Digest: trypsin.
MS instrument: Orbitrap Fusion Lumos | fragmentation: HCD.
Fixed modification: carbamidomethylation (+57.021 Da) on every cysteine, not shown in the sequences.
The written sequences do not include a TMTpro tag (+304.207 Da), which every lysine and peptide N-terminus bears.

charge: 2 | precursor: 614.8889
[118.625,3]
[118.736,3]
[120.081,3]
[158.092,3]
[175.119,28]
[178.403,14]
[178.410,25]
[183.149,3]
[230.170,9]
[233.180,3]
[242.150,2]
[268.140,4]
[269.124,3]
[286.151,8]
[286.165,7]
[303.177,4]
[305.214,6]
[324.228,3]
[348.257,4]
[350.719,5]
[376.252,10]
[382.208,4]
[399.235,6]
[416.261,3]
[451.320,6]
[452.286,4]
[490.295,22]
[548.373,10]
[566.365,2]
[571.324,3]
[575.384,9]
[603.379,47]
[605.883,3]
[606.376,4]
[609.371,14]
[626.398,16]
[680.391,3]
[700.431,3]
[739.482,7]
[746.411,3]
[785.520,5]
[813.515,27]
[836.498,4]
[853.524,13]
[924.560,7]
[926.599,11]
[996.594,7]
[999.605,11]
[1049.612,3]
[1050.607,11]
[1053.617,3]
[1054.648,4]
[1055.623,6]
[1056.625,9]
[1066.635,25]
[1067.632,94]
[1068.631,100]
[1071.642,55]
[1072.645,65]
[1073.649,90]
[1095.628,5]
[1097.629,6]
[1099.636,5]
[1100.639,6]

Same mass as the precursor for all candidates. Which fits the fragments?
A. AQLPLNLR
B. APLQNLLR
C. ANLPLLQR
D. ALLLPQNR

C, which is ANLPLLQR. For the b and y ions, the match counts are 4 for A, 4 for B, 13 for C and 4 for D.

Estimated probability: 99%
Fragment assignments: 175.119 = y1 | 303.177 = y2 | 416.261 = y3 | 626.398 = y5 | 739.482 = y6 | 853.524 = y7 | 376.252 = b1 | 490.295 = b2 | 603.379 = b3 | 700.431 = b4 | 813.515 = b5 | 926.599 = b6 | 1054.648 = b7 | 158.092 = y1-NH3 | 286.151 = y2-NH3 | 399.235 = y3-NH3 | 609.371 = y5-NH3 | 836.498 = y7-NH3 | 348.257 = a1 | 575.384 = a3 | 785.520 = a5 | 605.883 = parent-H2O²⁺ | 606.376 = parent-NH3²⁺ | 324.228 = internal LPL | 452.286 = internal PLLQ | 305.214 = whole tag